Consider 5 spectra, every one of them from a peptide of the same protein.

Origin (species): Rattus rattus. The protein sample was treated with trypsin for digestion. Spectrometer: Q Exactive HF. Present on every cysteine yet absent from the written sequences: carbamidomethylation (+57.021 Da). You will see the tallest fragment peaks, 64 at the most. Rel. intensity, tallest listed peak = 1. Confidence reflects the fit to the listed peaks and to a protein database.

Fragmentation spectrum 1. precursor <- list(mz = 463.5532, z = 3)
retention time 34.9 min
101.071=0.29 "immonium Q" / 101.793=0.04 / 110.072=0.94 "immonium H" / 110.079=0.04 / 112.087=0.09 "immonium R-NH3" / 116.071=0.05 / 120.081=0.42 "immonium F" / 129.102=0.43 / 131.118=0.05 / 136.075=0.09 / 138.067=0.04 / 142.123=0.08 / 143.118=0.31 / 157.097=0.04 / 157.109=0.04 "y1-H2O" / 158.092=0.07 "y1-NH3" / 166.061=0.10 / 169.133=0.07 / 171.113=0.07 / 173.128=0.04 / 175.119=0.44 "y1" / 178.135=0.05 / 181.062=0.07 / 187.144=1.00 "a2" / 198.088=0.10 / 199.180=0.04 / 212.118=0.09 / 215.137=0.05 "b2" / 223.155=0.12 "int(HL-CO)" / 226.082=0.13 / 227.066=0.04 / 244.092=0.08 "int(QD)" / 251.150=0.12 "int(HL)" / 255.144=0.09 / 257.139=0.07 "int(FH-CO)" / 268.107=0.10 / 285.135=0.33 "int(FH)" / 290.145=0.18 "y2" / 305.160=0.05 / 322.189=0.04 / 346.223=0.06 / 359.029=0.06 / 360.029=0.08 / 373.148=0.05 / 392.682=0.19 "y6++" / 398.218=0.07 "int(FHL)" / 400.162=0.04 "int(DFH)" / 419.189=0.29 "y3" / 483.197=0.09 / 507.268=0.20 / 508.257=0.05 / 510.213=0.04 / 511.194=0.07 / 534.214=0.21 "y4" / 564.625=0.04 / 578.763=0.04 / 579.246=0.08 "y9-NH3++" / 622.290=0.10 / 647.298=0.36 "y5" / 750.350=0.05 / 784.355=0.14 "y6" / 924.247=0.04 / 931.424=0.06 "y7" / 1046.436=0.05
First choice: TLQDFHLDEDR (prob. 0.99)

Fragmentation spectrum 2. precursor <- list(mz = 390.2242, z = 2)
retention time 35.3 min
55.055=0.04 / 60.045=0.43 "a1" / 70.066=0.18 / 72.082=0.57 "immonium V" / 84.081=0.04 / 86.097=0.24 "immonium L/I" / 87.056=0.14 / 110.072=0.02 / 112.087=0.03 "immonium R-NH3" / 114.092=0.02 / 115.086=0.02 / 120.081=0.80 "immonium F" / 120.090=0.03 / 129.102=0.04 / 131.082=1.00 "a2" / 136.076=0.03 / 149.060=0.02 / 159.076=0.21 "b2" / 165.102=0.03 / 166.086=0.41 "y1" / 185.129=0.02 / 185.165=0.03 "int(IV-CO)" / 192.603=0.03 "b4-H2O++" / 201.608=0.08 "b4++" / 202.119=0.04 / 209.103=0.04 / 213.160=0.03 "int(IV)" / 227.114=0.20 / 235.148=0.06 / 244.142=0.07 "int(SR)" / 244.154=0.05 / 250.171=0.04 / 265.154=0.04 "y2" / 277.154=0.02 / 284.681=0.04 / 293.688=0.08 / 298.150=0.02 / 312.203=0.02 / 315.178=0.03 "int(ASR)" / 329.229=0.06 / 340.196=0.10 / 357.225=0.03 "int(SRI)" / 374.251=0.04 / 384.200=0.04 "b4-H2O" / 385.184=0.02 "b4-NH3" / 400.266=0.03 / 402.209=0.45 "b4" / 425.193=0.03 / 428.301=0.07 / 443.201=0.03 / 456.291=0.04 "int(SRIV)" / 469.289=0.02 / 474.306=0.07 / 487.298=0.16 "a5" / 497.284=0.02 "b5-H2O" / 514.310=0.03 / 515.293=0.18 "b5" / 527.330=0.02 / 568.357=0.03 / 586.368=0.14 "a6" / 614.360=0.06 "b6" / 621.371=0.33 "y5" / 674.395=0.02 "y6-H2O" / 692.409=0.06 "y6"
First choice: SASRIVF (prob. 0.90)

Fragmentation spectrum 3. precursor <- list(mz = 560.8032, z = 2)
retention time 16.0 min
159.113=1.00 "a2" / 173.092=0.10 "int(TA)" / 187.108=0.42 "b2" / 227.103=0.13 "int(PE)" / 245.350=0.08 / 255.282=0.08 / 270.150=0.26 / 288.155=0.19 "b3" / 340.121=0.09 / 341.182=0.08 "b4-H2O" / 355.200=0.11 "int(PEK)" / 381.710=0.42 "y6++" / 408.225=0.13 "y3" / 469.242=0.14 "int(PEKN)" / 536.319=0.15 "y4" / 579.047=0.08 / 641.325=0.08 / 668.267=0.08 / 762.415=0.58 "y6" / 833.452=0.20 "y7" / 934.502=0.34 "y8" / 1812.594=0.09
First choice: SVTAPEKNFK (prob. 0.99)

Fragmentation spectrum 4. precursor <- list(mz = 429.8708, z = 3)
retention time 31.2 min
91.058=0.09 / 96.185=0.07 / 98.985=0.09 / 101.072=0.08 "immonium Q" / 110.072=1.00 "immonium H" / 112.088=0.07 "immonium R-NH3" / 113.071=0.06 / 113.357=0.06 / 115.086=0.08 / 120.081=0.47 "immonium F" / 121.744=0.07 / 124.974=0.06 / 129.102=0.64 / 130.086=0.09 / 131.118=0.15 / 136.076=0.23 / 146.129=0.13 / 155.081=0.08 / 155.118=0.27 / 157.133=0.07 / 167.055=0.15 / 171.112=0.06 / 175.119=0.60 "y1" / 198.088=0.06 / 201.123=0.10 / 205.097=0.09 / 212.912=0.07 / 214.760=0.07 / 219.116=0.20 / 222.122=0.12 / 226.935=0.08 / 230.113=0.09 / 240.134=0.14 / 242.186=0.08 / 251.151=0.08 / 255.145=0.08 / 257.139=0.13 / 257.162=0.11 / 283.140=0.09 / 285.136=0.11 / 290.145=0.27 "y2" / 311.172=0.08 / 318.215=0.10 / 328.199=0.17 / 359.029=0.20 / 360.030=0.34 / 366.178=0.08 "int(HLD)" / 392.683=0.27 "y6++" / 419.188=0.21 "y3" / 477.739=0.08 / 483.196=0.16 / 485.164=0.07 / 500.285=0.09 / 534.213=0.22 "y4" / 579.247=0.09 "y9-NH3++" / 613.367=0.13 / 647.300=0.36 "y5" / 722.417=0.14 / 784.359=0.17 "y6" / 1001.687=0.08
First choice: LQDFHLDEDR (prob. 0.99)

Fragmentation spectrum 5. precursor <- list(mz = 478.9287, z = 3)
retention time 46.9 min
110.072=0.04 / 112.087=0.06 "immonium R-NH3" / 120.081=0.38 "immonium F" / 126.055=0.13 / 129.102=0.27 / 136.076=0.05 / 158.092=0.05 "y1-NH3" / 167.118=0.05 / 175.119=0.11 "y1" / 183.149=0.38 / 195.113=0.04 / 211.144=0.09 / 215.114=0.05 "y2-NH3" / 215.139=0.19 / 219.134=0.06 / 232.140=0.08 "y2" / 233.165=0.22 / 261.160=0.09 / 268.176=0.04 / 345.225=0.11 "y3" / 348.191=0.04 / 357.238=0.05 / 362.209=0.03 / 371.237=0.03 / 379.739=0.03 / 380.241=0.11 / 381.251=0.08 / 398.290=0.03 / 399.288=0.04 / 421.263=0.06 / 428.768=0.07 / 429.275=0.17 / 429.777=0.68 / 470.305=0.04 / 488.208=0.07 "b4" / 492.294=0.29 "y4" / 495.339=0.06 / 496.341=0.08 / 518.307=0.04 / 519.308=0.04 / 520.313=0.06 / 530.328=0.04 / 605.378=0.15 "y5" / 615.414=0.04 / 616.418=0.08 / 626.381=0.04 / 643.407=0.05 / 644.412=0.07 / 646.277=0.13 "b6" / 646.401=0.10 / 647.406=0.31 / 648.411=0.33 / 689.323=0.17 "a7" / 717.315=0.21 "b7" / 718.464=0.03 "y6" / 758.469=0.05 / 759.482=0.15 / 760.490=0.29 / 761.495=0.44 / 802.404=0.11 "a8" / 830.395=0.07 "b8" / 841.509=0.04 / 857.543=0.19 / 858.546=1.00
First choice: RDTDTGALLFIGR (prob. 0.99)

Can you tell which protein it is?
Alpha-2 antiplasmin (Serpinf1, Q68G45, Rattus norvegicus).

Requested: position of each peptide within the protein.
SVTAPEKNFK (128-137), SASRIVF (138-144), TLQDFHLDEDR (227-237), LQDFHLDEDR (228-237), RDTDTGALLFIGR (399-411).

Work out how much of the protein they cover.
The covered part amounts to 41 of 418 residues (10%).